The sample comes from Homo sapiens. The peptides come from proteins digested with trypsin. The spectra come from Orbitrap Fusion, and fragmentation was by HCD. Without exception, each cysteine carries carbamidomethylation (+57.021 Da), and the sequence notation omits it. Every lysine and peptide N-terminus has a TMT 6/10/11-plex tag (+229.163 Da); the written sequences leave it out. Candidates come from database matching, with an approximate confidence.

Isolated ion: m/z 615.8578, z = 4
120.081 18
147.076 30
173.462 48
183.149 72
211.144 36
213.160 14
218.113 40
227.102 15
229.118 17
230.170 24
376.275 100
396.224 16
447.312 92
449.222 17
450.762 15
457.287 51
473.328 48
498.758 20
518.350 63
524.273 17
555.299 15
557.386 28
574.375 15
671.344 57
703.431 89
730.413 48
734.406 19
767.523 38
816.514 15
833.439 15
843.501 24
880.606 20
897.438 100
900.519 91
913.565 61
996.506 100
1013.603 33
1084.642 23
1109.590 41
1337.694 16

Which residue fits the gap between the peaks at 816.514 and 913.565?
It works out to 97.051, which fits proline (P) (residue mass 97.053).

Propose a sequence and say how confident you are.
FM[Oxidation]FPEVIVEPIPIGQAAK, confident

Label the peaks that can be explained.
b6 = 996.506 | b5 = 897.438 | y1 = 376.275 | y2 = 447.312 | y5 = 703.431 | PI-28 internal = 183.149 | y3 = 518.350 | y7 = 913.565 | b3 = 671.344 | y7^2+ = 457.287 | b7 = 1109.590 | PI internal = 211.144 | tag ion = 230.170 | imm F = 120.081 | b2 = 524.273 | EV internal = 229.118 | PIGQ internal = 396.224 | b9 = 1337.694 | b5-64 = 833.439 | y6 = 816.514 | PE internal = 227.102 | VI internal = 213.160